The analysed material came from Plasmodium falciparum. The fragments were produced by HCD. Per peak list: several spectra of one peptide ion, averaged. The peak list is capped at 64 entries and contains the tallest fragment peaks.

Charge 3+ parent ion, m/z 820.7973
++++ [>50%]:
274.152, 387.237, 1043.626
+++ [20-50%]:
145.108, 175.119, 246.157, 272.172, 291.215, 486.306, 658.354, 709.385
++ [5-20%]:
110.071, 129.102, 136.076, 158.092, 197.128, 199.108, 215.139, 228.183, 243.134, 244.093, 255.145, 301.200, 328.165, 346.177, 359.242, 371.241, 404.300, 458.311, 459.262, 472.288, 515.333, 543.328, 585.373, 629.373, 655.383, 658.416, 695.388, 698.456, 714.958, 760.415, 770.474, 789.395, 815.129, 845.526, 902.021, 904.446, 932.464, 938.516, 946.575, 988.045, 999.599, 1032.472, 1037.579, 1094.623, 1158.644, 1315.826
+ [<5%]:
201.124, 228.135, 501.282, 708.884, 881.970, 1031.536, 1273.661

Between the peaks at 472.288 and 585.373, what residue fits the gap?
The interval measures 113.085 and matches leucine or isoleucine (L/I), residue mass 113.084.

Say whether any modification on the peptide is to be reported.
Yes: an iTRAQ 4-plex tag on the N-terminus and an iTRAQ 4-plex tag on K10.

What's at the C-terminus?
It is arginine (R).

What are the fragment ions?
y9 = 1043.63, b2 = 387.24, b1 = 274.15, cleaved tag = 145.11, b5 = 658.35, b3 = 486.31, b10²⁺ = 709.39, y2 = 272.17, a1 = 246.16, y1 = 175.12, y2-NH3 = 255.15, y4 = 472.29, y10²⁺ = 658.42, y16²⁺ = 988.05, a3 = 458.31, y5 = 585.37, y14²⁺ = 902.02, y6 = 698.46, b4 = 543.33, b8 = 1032.47, y17²⁺ = 1037.58, y11²⁺ = 714.96, y7 = 845.53, b6 = 789.40, internal-PTFL = 459.26, y10 = 1315.83, precursor-NH3³⁺ = 815.13, y8 = 946.58, internal-PTF = 346.18, internal-IT = 215.14, y3 = 371.24, a2 = 359.24, internal-NELK[iTRAQ4plex] = 629.37, internal-EL = 243.13, internal-PTF-H2O = 328.17, internal-VP = 197.13, internal-NE = 244.09, b14²⁺ = 938.52, y1-NH3 = 158.09, a4 = 515.33, internal-PT = 199.11, y12-H2O²⁺ = 770.47, y4-NH3²⁺ = 228.14, internal-TV = 201.12, b13²⁺ = 881.97

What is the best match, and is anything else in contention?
{"[iTRAQ4plex]-ELVGDMNELK[iTRAQ4plex]PTFLITVPR": "99%"}

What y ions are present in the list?
y1, y2, y3, y4, y5, y6, y7, y8, y9, y10, y11, y14, y16 and y17.

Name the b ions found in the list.
b1, b2, b3, b4, b5, b6, b8, b10, b13 and b14.

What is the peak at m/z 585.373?
m/z 585.373 is y5: the last 5 residues (ITVPR), charge 1+.